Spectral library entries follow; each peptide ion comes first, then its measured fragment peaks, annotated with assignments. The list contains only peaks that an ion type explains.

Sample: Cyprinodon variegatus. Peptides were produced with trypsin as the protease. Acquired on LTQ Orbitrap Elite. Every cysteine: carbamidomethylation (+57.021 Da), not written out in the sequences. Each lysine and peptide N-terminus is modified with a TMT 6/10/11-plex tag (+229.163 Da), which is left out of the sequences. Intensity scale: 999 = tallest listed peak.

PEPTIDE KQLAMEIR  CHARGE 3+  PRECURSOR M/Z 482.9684
* 102.055 [46] [Imm-E]
* 104.053 [65] [Imm-M]
* 112.087 [48] [Imm-R-NH3]
* 158.092 [99] [y1-NH3]
* 175.119 [492] [y1]
* 230.170 [575] [whole tag]
* 271.177 [101] [y2-NH3]
* 288.203 [527] [y2]
* 548.287 [50] [y4]
* 559.430 [211] [a1]
* 587.429 [136] [b1]
* 619.321 [149] [y5]
* 687.492 [210] [a2]
* 715.483 [371] [b2]
* 732.407 [53] [y6]
* 800.575 [337] [a3]
* 828.570 [470] [b3]
* 860.464 [123] [y7]
* 871.612 [187] [a4]
* 899.606 [999] [b4]
* 1002.654 [155] [a5]
* 1030.647 [303] [b5]
* 1131.695 [166] [a6]
* 1159.691 [222] [b6]
* 1446.885 [472] [precursor]
Assignment confidence: 99%

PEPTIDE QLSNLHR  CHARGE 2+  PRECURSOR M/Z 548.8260
* 110.071 [838] [Imm-H]
* 158.092 [162] [y1-NH3]
* 175.119 [999] [y1]
* 230.170 [544] [whole tag]
* 295.151 [212] [y2-NH3]
* 330.234 [113] [a1]
* 358.230 [308] [b1]
* 408.235 [139] [y3-NH3]
* 425.261 [94] [y3]
* 471.312 [150] [b2]
* 522.276 [98] [y4-NH3]
* 558.346 [241] [b3]
* 654.379 [134] [b4-H2O]
* 672.387 [706] [b4]
* 757.476 [192] [a5]
* 785.471 [210] [b5]
* 1096.643 [741] [precursor]
Assignment confidence: 95%